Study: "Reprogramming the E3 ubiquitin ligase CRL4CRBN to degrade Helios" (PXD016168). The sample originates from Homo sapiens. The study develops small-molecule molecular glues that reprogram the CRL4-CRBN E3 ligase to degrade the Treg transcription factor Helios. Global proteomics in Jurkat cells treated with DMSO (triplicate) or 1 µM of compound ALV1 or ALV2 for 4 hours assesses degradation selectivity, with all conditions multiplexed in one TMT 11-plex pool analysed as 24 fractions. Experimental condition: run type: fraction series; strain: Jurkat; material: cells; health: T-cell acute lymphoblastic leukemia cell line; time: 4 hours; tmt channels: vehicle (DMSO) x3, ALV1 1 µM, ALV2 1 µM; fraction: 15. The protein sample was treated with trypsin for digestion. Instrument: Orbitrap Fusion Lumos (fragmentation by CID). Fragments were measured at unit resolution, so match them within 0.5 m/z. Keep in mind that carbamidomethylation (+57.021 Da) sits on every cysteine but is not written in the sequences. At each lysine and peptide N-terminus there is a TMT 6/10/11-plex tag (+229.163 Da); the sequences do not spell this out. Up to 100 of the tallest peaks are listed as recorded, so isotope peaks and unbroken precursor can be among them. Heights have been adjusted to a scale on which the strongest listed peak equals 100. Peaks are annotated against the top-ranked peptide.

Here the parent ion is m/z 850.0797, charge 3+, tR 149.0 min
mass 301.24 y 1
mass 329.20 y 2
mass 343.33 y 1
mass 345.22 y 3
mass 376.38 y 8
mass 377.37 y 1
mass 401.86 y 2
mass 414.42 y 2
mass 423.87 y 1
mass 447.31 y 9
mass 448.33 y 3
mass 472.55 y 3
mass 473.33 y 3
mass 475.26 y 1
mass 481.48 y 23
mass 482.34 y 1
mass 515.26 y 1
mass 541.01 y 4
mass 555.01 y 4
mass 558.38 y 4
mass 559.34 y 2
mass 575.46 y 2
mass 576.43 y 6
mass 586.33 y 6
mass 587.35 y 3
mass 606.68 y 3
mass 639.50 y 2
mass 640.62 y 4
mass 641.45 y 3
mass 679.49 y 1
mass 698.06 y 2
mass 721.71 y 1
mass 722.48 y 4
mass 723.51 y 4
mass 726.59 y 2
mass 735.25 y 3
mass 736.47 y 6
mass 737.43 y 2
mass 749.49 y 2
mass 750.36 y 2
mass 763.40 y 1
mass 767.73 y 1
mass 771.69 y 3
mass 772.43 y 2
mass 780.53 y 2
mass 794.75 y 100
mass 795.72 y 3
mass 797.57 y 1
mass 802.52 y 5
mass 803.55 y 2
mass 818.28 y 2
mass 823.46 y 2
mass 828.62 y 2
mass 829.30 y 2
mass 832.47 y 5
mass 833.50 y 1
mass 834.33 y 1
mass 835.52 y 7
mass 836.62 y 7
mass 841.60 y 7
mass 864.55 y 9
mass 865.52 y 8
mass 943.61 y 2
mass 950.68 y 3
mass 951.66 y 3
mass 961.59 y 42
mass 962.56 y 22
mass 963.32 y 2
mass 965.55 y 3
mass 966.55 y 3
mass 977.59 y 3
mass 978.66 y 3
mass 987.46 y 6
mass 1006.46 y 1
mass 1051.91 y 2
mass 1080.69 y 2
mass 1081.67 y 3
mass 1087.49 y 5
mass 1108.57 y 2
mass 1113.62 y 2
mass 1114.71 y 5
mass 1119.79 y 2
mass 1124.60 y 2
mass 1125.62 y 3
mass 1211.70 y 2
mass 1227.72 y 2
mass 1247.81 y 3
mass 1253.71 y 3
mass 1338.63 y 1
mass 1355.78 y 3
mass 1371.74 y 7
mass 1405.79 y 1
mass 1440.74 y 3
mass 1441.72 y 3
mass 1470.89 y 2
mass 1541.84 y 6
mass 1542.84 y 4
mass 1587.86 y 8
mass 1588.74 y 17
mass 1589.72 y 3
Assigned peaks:
* 376.38 = y(1) +K
* 447.31 = y(2) +A
* 576.43 = y(3) +E
* 736.47 = y(4) +C
* 864.55 = y(5) +Q
* 961.59 = y(6) +P
* 481.48 = y(6)²⁺
* 414.42 = b(2) +IA
* 639.50 = b(4) +PQ
* 802.52 = b(5) +Y
* 965.55 = b(6) +Y
* 1080.69 = b(7) +D
* 1211.70 = b(8) +M
* 1440.74 = b(10) +S(fo)N
* 1587.86 = b(11) +F
* 794.75 = b(11)²⁺
* 558.38 = y(3)-H2O
* 377.37 = y(1) iso1
* 448.33 = y(2) iso1
* 559.34 = y(3)-H2O iso1
* 737.43 = y(4) iso1
* 803.55 = b(5) iso1
* 962.56 = y(6) iso1
Putative peptide: IAPQYYDMS(fo)NFPQCEAK
Probability: 85%
Alternative assignments: something unlisted (prob. 15%)
PTMs: formylation on S9 | Molecular formula: C108[13C]8H172N24[15N]2O34S2 | Error: -0.3 ppm | Backbone bonds with an ion: 13 of 16 | Protein's organism: Homo sapiens | Precursor neutral mass: 2547.217 Da | Order taken from the database: I1-A2, P3-Q4, S9-N10